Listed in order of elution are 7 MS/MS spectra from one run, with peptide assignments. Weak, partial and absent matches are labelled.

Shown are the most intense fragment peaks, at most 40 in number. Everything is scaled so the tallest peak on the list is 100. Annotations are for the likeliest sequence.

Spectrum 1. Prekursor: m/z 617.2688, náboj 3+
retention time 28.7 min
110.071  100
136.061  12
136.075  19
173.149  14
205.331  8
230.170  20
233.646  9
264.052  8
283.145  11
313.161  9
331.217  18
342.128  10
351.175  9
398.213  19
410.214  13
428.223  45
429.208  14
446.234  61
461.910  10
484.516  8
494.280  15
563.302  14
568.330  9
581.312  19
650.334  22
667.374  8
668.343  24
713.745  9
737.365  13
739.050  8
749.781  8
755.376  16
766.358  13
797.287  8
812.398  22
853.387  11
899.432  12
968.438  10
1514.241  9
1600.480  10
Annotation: imm. H = 110.07; y(4) = 446.23; y(4)-H2O = 428.22; b(4) = 668.34; b(6) = 812.40; b(4)-H2O = 650.33; tag ion = 230.17; b(3) = 581.31; imm. Y = 136.08; b(1) = 331.22; b(5) = 755.38; b(2) = 494.28; y(4)-NH3 = 429.21; b(3)-H2O = 563.30; y(8)-H3PO4 = 766.36; b(5)-H2O = 737.37; b(7) = 899.43; y(9)-H3PO4 = 853.39; y(5)-H2O^2 = 283.15
Interpretation: [TMT6plex]-TYSSSGSSGGS[Phospho]HPSSR, 0.85; else [TMT6plex]-TYSSSGSSGGSHPS[Phospho]SR, 0.10
The doubt is over which residue is modified.
Residues the ladder does not order: S8-H12, P13-R16

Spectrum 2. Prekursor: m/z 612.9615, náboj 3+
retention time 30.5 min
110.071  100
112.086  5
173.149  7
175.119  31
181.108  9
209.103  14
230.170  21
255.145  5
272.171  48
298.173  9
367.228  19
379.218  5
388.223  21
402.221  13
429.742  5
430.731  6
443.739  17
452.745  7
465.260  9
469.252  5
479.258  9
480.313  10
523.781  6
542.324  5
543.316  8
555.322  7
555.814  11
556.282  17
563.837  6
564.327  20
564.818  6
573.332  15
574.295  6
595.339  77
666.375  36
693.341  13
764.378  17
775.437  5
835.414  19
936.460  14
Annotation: imm. H = 110.07; b(3) = 595.34; y(2) = 272.17; b(4) = 666.38; y(1) = 175.12; tag ion = 230.17; y(8)-H3PO4 = 835.41; b(1) = 367.23; b(6)-H2O^2 = 443.74; y(5)-H3PO4 = 556.28; y(7)-H3PO4 = 764.38; y(9)-H3PO4 = 936.46; internal-AH = 209.10; y(6)-H3PO4 = 693.34; b(5)^2 = 402.22; b(2) = 480.31; b(7)-H2O^2 = 479.26; internal-AH-CO = 181.11; b(3)^2 = 298.17; b(6)^2 = 452.75; b(8)^2 = 523.78; y(4)-H3PO4 = 469.25; y(2)-NH3 = 255.15; imm. R-NH3 = 112.09
Interpretation: [TMT6plex]-HLDAHTAAHSQS[Phospho]PR, 0.98
Residues the ladder does not order: H9-S12

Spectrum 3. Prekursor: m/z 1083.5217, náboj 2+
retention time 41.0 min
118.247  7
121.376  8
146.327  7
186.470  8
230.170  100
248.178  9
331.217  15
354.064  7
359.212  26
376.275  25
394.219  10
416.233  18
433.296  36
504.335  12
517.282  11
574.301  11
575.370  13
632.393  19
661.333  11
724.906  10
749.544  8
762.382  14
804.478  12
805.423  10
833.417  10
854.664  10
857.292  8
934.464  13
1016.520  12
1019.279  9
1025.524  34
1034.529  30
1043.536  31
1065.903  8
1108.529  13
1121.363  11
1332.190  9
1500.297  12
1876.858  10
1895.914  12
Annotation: tag ion = 230.17; y(2) = 433.30; parent-H3PO4^2 = 1034.53; b(1) = 359.21; y(1) = 376.28; y(5) = 632.39; b(2) = 416.23; a(1) = 331.22; b(6) = 762.38; b(10) = 1108.53; b(8) = 934.46; y(4) = 575.37; y(7) = 804.48; y(3) = 504.34; b(3) = 517.28; b(5) = 661.33; b(4) = 574.30; b(7) = 833.42; a(7) = 805.42
Interpretation: [TMT6plex]-EGTGSTATSSSS[Phospho]TAGAAGK[TMT6plex], 0.70; else [TMT6plex]-EGTGSTATSSS[Phospho]STAGAAGK[TMT6plex], 0.15; else [TMT6plex]-EGTGSTATSS[Phospho]SSTAGAAGK[TMT6plex], 0.05; else [TMT6plex]-EGTGSTATS[Phospho]SSSTAGAAGK[TMT6plex], 0.05
The doubt is over which residue is modified.

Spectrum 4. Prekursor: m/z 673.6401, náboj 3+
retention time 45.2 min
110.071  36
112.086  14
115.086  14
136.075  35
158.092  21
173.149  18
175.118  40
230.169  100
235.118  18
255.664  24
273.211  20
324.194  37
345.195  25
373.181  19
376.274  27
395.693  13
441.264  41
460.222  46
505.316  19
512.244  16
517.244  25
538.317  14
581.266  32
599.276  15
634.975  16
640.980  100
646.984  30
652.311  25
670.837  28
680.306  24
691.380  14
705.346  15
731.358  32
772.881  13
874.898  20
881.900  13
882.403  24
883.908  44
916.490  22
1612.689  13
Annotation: parent-H3PO4^3 = 640.98; tag ion = 230.17; b(2) = 460.22; y(1) = 175.12; imm. Y = 136.08; y(5)-H3PO4 = 581.27; y(11)-H3PO4^2 = 731.36; b(8)^2 = 670.84; b(1) = 345.20; a(4) = 652.31; b(3) = 517.24; b(4) = 680.31; y(1)-NH3 = 158.09; y(4) = 512.24; b(9)-H3PO4^2 = 705.35; imm. R-NH3 = 112.09
Interpretation: [TMT6plex]-DDGYSTK[TMT6plex]DS[Phospho]YSSR, 0.75; else [TMT6plex]-DDGYS[Phospho]TK[TMT6plex]DSYSSR, 0.10; else [TMT6plex]-DDGYST[Phospho]K[TMT6plex]DSYSSR, 0.10
The doubt is over which residue is modified.

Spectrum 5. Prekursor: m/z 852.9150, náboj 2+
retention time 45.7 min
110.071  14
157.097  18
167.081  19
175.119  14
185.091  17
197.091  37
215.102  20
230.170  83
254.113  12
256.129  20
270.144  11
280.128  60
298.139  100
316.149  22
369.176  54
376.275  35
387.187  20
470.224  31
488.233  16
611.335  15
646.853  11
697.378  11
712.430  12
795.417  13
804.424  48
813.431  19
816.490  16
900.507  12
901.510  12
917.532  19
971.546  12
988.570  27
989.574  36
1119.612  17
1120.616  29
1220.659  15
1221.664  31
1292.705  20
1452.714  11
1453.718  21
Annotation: b(3)-H2O = 298.14; tag ion = 230.17; b(4)-H2O = 369.18; b(2)-H2O = 197.09; y(1) = 376.28; b(5)-H2O = 470.22; y(8)-H3PO4 = 988.57; b(3) = 316.15; b(2) = 215.10; b(4) = 387.19; y(7)-H3PO4 = 917.53; y(9)-H3PO4 = 1119.61; y(6)-H3PO4 = 816.49; b(5) = 488.23; y(10)-H3PO4 = 1220.66
Interpretation: [Acetyl]-ATTATMATSGS[Phospho]ARK[TMT6plex], 0.65; else [Acetyl]-ATTATMATS[Phospho]GSARK[TMT6plex], 0.30
The doubt is over which residue is modified.

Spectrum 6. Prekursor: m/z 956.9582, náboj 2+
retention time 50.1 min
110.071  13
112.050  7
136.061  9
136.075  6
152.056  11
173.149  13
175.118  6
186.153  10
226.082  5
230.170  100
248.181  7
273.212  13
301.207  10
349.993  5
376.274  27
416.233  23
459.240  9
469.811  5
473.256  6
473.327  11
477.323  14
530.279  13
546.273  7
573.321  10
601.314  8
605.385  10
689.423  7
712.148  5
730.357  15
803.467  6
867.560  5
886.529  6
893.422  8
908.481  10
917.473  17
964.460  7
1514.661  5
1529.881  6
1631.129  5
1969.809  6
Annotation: tag ion = 230.17; y(1) = 376.27; b(2) = 416.23; b(6) = 730.36; y(2) = 477.32; a(1) = 273.21; b(4) = 530.28; b(1) = 301.21; y(3) = 605.39; a(5) = 573.32; b(5) = 601.31; b(7) = 893.42; b(8) = 964.46; imm. Y = 136.08; b(3) = 473.26
Interpretation: [TMT6plex]-ADGGAEYATY[Phospho]QTK[TMT6plex], 0.60; else [TMT6plex]-ADGGAEYAT[Phospho]YQTK[TMT6plex], 0.40
The doubt is over which residue is modified.

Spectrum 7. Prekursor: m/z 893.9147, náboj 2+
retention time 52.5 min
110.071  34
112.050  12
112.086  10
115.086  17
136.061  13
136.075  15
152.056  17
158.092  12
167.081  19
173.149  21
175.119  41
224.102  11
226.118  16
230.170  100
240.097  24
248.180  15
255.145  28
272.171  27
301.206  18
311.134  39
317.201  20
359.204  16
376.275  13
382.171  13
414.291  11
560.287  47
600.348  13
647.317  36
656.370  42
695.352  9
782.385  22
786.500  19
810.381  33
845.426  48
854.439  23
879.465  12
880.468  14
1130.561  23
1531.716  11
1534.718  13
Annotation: tag ion = 230.17; b(3) = 560.29; y(6) = 656.37; y(1) = 175.12; b(4) = 647.32; b(5) = 810.38; y(2)-NH3 = 255.15; y(2) = 272.17; a(5) = 782.39; b(1) = 317.20; y(3) = 359.20; imm. Y = 136.08; y(9)-H3PO4 = 879.47; y(1)-NH3 = 158.09; imm. R-NH3 = 112.09
Interpretation: [TMT6plex]-SQDSYPGS[Phospho]PSLSPR, 0.99
Residues the ladder does not order: Q2-D3, P6-S8, P9-L11

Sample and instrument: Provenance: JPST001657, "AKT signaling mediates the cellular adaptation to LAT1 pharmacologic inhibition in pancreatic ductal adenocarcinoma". Species: Homo sapiens. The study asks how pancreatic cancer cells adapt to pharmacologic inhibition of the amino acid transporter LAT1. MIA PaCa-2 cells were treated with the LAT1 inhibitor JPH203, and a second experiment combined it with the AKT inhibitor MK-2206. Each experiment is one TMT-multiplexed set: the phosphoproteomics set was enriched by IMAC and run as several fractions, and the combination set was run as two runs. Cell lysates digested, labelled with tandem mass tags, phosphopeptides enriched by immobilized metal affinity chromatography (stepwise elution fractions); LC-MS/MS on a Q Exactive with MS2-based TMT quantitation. The enzyme used for digestion was trypsin. The measurements were made on Q Exactive.